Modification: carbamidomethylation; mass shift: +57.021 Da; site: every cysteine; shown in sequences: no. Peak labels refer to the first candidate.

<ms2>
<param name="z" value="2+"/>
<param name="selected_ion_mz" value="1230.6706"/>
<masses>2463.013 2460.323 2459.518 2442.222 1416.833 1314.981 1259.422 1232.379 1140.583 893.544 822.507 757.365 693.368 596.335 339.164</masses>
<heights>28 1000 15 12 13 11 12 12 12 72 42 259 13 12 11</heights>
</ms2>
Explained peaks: 757.37 y7 | 596.34 b6 | 822.51 b8 +LL | 893.54 b9 +A | 693.37 y7-CH4SO | 2460.32 parent | 339.16 internal PPGS
Suggested sequence: PSLGLQLLAPSWDVLIPPGSPM[Oxidation]R (0.30); or PSLGLQLLAPSWDVLIPP[Oxidation]GSPMR (0.25)

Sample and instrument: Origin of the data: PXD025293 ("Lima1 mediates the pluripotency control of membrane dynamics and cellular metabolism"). Sample species: Mus musculus. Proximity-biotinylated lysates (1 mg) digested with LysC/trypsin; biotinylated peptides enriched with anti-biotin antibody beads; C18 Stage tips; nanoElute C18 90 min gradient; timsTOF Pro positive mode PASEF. Proteins were digested with trypsin. The experiment used timsTOF Pro as its mass spectrometer. Processing: isotope clusters collapsed and converted to charge 1; other peaks left as measured.